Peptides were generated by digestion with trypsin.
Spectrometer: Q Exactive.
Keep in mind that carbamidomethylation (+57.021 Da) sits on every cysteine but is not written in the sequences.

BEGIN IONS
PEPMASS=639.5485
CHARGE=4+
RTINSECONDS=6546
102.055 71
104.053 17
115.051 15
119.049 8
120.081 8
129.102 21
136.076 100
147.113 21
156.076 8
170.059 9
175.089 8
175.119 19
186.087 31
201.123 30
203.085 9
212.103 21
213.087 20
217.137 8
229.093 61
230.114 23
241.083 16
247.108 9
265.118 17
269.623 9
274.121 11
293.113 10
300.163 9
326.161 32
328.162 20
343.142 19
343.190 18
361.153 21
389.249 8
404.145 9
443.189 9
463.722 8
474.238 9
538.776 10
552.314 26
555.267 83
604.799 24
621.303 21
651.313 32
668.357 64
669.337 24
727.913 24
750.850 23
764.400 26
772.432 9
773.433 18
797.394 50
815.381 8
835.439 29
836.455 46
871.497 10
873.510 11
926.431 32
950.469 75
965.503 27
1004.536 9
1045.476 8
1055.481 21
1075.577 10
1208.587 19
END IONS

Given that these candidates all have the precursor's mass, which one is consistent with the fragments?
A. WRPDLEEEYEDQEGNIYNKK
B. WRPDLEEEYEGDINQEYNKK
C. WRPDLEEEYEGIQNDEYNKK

Chosen: A (WRPDLEEEYEDQEGNIYNKK). A count of matched b and y ions gives 16 for A, 14 for B and 14 for C.

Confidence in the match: 99%
Peak labels: 147.113 y1 | 389.249 y3 | 552.314 y4 | 836.455 y7 | 965.503 y8 | 1208.587 y10 | 604.799 y10++ | 750.850 y12++ | 815.381 y13++ | 343.190 b2 | 555.267 b4 | 668.357 b5 | 797.394 b6 | 926.431 b7 | 463.722 b7++ | 1055.481 b8 | 129.102 y1-H2O | 538.776 y9-NH3++ | 326.161 b2-NH3 | 269.623 b4-NH3++ | 213.087 internal PD | 265.118 internal EY-CO | 293.113 internal EY | 102.055 imm. E | 136.076 imm. Y